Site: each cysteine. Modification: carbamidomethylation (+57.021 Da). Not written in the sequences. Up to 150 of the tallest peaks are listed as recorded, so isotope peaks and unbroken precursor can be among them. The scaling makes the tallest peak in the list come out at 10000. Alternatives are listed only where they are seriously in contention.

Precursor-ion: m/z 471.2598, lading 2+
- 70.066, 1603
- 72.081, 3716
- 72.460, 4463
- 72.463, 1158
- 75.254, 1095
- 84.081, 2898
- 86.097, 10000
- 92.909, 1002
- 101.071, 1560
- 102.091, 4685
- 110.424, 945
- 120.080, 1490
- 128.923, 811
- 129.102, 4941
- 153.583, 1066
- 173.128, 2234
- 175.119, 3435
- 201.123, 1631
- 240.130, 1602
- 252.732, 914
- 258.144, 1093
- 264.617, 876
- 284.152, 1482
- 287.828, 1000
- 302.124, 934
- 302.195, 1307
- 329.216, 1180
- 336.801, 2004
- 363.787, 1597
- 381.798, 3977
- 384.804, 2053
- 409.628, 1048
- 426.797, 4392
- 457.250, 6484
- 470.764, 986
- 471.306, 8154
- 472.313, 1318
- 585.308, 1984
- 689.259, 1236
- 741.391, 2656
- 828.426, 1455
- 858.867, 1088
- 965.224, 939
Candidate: LSGVQPGQR (0.99)
Modified residues: none
Formula: C39H68N14O13
Intensity explained: 39%
Bonds covered: 6 of 8
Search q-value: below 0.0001
Protein: alcohol dehydrogenase (adh, A0A0K2GJZ1)
Observed mass: 940.505 Da
Explained peaks: imm P 70.066 | imm V 72.081 | imm L/I 86.097 | imm Q 101.071 | a2 173.128 | y1 175.119 | b2 201.123 | b3-H2O 240.130 | b3 258.144 | y4 457.250 | y5 585.308 | y7 741.391 | y8 828.426

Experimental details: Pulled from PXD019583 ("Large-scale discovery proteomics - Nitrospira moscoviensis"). Sample: Nitrospira moscoviensis. Experimental condition: run type: fraction series; strain: M-1; genome: NZ_CP011801.1; material: cells; medium: NOB mineral salts medium with nitrite; setting: membrane bioreactor, steady state; extract: soluble protein fraction, high pH reversed-phase fractionated; fraction: high pH fraction 8. Peptides were generated by digestion with trypsin. The experiment used Q Exactive as its mass spectrometer.